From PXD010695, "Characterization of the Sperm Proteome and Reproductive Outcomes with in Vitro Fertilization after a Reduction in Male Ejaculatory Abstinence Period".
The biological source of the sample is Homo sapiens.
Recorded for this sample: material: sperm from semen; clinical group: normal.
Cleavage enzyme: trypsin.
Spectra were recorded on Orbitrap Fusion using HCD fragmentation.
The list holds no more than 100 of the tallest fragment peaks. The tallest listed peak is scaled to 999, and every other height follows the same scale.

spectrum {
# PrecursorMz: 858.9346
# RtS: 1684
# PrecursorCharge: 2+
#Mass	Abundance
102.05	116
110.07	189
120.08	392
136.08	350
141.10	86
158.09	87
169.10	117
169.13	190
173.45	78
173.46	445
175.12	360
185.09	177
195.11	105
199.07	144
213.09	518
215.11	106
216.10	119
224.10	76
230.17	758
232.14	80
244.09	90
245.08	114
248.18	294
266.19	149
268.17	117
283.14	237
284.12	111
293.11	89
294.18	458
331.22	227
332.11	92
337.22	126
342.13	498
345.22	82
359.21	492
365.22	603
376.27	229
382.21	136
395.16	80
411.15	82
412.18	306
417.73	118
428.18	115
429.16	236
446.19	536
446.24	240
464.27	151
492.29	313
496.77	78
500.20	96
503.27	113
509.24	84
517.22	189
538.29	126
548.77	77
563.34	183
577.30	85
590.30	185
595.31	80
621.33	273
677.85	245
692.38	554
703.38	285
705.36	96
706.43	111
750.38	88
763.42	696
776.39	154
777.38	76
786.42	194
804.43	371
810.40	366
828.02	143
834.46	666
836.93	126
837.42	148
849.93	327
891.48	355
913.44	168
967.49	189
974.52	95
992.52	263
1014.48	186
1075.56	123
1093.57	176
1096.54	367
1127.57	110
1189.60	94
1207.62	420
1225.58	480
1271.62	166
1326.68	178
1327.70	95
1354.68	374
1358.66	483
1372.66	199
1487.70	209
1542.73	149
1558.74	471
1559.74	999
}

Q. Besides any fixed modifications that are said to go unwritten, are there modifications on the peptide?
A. Yes, the peptide has a TMT 6/10/11-plex tag on the N-terminus.

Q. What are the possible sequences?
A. [TMT6plex]-ESGSLTYEEFLGR, 99%

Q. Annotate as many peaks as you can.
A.
230.17: cleaved tag
359.21: b1
1358.66: y12
1225.58: b9
120.08: immonium F
804.43: b6
1096.54: b8
175.12: y1
136.08: immonium Y
849.93: prec-18^2+
492.29: y4
703.38: b5
621.33: y5
446.24: b2
331.22: a1
1372.66: b10
786.42: b6-18
967.49: b7
1014.48: y8
590.30: b4
913.44: y7
1271.62: y11
1542.73: b12
102.05: immonium E
503.27: b3
1127.57: y9
215.11: y2-17
750.38: y6
158.09: y1-17
345.22: y3
232.14: y2

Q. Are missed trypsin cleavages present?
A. The peptide contains none.